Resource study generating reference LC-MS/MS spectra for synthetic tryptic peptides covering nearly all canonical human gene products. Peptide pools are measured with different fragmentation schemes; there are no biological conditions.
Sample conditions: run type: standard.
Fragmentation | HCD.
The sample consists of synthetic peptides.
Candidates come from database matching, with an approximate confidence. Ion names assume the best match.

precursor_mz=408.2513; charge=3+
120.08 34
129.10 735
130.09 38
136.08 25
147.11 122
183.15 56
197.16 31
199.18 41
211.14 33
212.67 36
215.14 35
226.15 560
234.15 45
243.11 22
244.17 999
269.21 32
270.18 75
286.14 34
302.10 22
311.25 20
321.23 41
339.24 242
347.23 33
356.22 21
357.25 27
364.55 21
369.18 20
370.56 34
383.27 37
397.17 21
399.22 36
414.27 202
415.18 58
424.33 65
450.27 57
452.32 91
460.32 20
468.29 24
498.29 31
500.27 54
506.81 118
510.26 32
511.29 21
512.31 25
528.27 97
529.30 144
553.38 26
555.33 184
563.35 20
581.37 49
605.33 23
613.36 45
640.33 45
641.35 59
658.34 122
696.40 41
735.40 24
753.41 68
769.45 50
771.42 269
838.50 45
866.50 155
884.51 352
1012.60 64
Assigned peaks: 147.11 is y1, 244.17 is y2, 357.25 is y3, 414.27 is y4, 529.30 is y5, 658.34 is y6, 771.42 is y7, 884.51 is y8, 1012.60 is y9, 506.81 is y9^2, 555.33 is y10^2, 370.56 is y10^3, 211.14 is b2, 339.24 is b3, 452.32 is b4, 866.50 is b8, 129.10 is y1-H2O, 130.09 is y1-NH3, 226.15 is y2-H2O, 511.29 is y5-H2O, 640.33 is y6-H2O, 753.41 is y7-H2O, 498.29 is y9-NH3^2, 321.23 is b3-H2O, 183.15 is a2, 311.25 is a3, 424.33 is a4, 838.50 is a8, 286.14 is int. DGL, 302.10 is int. EDG, 356.22 is int. ILE, 415.18 is int. LEDG, 581.37 is int. PKILE, 696.40 is int. PKILED
Shortlist:
#1 LPKILEDGLPK (very strong, 99%)
Chemical formula: C57H99N13O16 | Error: -1.0 ppm | Matched intensity: 82% | Cleavages seen: 10 of 10 | Observed mass: 1221.732 Da